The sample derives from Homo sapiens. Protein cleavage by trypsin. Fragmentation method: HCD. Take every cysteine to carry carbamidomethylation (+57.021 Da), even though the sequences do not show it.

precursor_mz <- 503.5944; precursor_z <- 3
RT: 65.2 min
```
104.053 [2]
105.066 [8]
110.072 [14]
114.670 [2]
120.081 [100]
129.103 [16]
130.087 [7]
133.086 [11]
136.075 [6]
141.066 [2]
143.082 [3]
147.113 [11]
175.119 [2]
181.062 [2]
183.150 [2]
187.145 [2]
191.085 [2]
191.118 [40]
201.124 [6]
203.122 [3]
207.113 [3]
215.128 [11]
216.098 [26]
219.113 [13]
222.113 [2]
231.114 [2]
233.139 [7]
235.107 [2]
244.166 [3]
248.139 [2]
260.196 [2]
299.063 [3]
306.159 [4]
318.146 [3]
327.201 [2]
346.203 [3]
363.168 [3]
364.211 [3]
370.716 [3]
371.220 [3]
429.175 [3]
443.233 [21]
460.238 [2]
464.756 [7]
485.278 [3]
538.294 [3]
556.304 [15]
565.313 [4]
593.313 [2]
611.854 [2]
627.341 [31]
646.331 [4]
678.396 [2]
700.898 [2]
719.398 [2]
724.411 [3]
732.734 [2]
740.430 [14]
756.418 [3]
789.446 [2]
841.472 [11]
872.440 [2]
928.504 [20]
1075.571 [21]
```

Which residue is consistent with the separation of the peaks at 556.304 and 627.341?
Spacing 71.037 -> alanine (A), residue mass 71.037.

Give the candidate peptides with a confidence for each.
AFSQFSTLALHMR
Estimated probability: 99%
Other possibilities: none

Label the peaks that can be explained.
175.119: y1 | 306.159: y2 | 222.113: y3(2+) | 556.304: y4 | 627.341: y5 | 740.430: y6 | 370.716: y6(2+) | 841.472: y7 | 928.504: y8 | 464.756: y8(2+) | 1075.571: y9 | 538.294: y9(2+) | 219.113: b2 | 593.313: b11-H2O(2+) | 191.118: a2 | 207.113: int FS-CO | 216.098: int SQ | 235.107: int FS | 363.168: int FSQ | 104.053: immonium M | 110.072: immonium H | 120.081: immonium F

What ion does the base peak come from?
The peak at m/z 120.081 is assigned to immonium F, which represents the immonium ion of phenylalanine.